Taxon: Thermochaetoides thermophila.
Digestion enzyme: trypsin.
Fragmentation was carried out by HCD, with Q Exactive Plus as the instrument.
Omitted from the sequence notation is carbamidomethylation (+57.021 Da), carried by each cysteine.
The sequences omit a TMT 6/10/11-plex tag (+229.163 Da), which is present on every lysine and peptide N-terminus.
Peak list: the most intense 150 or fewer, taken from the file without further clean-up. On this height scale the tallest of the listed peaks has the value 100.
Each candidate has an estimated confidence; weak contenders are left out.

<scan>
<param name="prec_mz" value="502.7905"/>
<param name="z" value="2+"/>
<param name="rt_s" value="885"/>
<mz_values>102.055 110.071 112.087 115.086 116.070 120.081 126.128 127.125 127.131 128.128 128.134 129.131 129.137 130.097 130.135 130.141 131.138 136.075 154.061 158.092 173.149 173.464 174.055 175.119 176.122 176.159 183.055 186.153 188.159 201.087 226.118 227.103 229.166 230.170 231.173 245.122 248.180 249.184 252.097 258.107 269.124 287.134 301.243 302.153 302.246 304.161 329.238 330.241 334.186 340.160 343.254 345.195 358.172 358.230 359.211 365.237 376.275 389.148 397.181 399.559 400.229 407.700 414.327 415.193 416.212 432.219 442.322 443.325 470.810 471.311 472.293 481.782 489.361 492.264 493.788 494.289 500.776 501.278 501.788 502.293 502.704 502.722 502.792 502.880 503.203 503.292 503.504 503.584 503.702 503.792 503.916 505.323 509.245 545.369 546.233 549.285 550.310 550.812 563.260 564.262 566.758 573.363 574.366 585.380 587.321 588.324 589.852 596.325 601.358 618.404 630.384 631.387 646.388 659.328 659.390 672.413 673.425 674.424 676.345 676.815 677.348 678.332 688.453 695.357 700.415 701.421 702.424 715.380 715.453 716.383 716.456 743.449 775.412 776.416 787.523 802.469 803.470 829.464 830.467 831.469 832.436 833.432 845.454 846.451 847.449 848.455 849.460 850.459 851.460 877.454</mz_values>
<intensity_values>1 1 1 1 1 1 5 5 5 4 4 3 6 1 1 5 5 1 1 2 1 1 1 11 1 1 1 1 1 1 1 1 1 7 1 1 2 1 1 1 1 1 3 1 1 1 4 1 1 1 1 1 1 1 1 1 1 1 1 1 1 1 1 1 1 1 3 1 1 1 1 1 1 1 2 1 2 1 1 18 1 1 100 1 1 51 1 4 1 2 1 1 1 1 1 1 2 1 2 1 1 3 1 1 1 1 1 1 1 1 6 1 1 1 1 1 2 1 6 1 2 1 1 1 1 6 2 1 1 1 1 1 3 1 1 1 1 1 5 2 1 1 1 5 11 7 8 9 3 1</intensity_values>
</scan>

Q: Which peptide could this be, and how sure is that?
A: VIMGAER, 99%

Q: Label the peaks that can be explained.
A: 175.119 y1, 304.161 y2, 432.219 y4, 563.260 y5, 676.345 y6, 329.238 b1, 442.322 b2, 573.363 b3, 630.384 b4, 701.421 b5, 830.467 b6, 158.092 y1-NH3, 287.134 y2-NH3, 358.172 y3-NH3, 415.193 y4-NH3, 546.233 y5-NH3, 301.243 a1, 414.327 a2, 545.369 a3, 673.425 a5, 802.469 a6, 493.788 precursor-H2O^2+, 502.792 precursor^2+, 201.087 int. AE, 258.107 int. GAE, 302.153 int. IMG, 389.148 int. MGAE, 102.055 imm. E, 112.087 imm. R-NH3, 230.170 intact tag, 126.128 tag reporter, 127.125 tag reporter, 127.131 tag reporter, 128.128 tag reporter, 128.134 tag reporter, 129.131 tag reporter, 129.137 tag reporter, 130.135 tag reporter, 130.141 tag reporter, 131.138 tag reporter, 176.122 y1 isotope, 231.173 intact tag isotope, 302.246 a1 isotope, 330.241 b1 isotope, 443.325 b2 isotope, 494.289 precursor-H2O^2+ isotope, 503.292 precursor^2+ isotope, 564.262 y5 isotope, 574.366 b3 isotope, 631.387 b4 isotope, 674.424 a5 isotope, 677.348 y6 isotope, 702.424 b5 isotope, 803.470 a6 isotope, 831.469 b6 isotope

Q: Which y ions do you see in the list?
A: y1, y2, y4, y5 and y6.

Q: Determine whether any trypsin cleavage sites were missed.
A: Missed sites: 0.

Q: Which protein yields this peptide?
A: AAA+ ATPase domain-containing protein (CTHT_0001590, G0RZ38, Chaetomium thermophilum), residues 595 to 601.